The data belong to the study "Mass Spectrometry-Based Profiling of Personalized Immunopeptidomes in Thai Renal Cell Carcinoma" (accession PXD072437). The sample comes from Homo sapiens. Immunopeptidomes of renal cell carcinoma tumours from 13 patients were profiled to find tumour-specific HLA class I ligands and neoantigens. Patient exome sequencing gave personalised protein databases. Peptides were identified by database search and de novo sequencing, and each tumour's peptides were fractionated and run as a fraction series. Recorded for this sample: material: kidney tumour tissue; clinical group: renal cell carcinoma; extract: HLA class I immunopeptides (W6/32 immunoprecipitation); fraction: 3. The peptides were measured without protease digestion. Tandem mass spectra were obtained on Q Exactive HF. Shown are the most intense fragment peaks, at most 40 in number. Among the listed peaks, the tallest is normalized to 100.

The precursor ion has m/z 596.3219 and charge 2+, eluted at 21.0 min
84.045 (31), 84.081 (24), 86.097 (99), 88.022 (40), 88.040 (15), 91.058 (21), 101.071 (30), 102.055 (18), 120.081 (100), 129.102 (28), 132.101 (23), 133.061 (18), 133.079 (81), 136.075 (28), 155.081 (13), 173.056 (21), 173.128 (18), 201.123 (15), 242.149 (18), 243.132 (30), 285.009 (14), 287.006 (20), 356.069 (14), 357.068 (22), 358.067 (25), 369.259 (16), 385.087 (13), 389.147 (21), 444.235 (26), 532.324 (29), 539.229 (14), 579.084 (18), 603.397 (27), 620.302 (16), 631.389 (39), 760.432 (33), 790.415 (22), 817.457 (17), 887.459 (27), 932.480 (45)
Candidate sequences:
* RLVYVEGDQL (99%)
Chemical formula: C53H86N14O17
Matched intensity: 44%
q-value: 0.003
Taxon: Homo sapiens
Residues the ladder does not order: R1-V3
Annotation:
84.05: immonium E-18
86.10: immonium L/I
88.04: immonium D
101.07: immonium Q
102.06: immonium E
132.10: y1
136.08: immonium Y
242.15: y2-18
243.13: y2-17
369.26: b3
532.32: b4
603.40: a5
631.39: b5
760.43: b6
817.46: b7
932.48: b8